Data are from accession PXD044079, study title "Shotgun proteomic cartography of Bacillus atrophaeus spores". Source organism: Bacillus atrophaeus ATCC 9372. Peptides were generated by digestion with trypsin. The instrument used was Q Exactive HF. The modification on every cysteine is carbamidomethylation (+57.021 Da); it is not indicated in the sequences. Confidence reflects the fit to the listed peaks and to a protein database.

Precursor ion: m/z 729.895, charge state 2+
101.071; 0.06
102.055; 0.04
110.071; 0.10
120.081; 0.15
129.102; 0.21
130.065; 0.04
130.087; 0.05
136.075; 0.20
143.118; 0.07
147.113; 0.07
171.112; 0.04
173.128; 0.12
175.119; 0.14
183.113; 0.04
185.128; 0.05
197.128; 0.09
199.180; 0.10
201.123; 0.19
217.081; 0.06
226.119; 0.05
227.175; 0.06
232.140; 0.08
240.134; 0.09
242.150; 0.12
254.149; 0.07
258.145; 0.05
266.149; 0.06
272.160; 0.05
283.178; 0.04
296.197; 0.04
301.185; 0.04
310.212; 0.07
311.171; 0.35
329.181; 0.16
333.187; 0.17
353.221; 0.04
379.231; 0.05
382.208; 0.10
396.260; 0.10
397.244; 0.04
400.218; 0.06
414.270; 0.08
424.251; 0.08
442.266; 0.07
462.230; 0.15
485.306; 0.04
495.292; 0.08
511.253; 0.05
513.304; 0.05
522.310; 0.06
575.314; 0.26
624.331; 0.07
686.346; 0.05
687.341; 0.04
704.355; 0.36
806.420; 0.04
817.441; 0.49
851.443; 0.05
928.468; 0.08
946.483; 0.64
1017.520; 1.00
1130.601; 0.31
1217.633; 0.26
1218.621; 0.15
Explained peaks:
ion	m/z
y1 +R	175.119
y2 +G	232.140
y3 +T	333.187
y4 +E	462.230
y5 +L	575.314
y6 +E	704.355
y7 +L	817.441
y8 +E	946.483
y9 +A	1017.520
y10 +L	1130.601
y11 +S	1217.633
b3 +AGL	242.150
b4 +S	329.181
b5 +L	442.266
b6 +A	513.304
y6-H2O	686.346
y7-H2O 2+	400.218
y8-H2O	928.468
b4-H2O	311.171
b5-H2O	424.251
b6-H2O	495.292
b7-H2O	624.331
a2	101.071
a4	301.185
a5	414.270
a6	485.306
int(GL-CO)	143.118
int(GL)	171.112
int(LS-CO)	173.128
int(LS-H2O)	183.113
int(LA)	185.128
int(LS)	201.123
int(GLS-H2O)	240.134
int(SLA-H2O)	254.149
int(GLS)	258.145
int(SLA)	272.160
imm. E	102.055
Candidates, best first:
- AGLSLAELELETGR, high
Monoisotopic mass: 1457.7726 Da
Explained intensity: 74%
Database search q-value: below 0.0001
Source protein: Pseudouridine synthase (BATR1942_02200, A0ABM5LU86)
Stretches of unproven order: A1-L3